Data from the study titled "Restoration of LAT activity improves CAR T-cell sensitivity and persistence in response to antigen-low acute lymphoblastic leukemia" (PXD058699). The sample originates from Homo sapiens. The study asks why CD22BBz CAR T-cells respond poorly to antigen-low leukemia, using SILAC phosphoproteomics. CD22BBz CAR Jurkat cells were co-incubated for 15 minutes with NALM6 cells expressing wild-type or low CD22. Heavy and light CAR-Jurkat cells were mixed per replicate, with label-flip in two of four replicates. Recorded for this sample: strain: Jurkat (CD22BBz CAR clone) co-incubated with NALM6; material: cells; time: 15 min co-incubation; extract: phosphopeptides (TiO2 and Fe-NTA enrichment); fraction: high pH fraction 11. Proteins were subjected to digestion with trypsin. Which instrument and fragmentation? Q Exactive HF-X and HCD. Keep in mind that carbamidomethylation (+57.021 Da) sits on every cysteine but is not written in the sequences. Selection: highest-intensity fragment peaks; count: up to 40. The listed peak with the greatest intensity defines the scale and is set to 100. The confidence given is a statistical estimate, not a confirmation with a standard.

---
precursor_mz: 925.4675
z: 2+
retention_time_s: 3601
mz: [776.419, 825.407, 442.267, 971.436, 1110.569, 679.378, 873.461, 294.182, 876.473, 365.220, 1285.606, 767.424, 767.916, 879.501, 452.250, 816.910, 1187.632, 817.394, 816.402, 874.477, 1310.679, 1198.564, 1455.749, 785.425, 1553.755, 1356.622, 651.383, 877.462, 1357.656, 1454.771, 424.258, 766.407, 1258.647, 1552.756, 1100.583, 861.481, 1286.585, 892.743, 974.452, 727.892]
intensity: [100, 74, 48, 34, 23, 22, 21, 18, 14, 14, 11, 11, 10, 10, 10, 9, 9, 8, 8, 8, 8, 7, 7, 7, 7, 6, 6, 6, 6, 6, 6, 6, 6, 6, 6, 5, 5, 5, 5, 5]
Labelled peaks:
294.182 → internal-PPV
365.220 → internal-PPVA
424.258 → y(4)-H2O
442.267 → y(4)
452.250 → internal-PPVAS
727.892 → y(15)-H3PO4²⁺
766.407 → b(9)
816.402 → y(16)-H2O²⁺
816.910 → y(16)-H2O²⁺ iso1
825.407 → y(16)²⁺
861.481 → b(10)-H2O
873.461 → y(8)-H3PO4
876.473 → p-H3PO4²⁺
879.501 → b(10)
971.436 → y(8)
1100.583 → y(11)-H3PO4
1198.564 → y(11)
1258.647 → y(13)-H3PO4
1285.606 → y(12)
1310.679 → b(14)-H3PO4
1356.622 → y(13)
1454.771 → y(15)-H3PO4
1552.756 → y(15)
1553.755 → y(15) iso1
Best match: LSPPVASGGIPHQS[+79.9663]PPTK
Est. probability: 0.99
Elemental formula: C79H129N22O27P
Calculated mass: 1848.9135 Da
Precursor error: +3.7 ppm
Intensity explained: 59%
Cleavages seen: 8 of 17
Species: Homo sapiens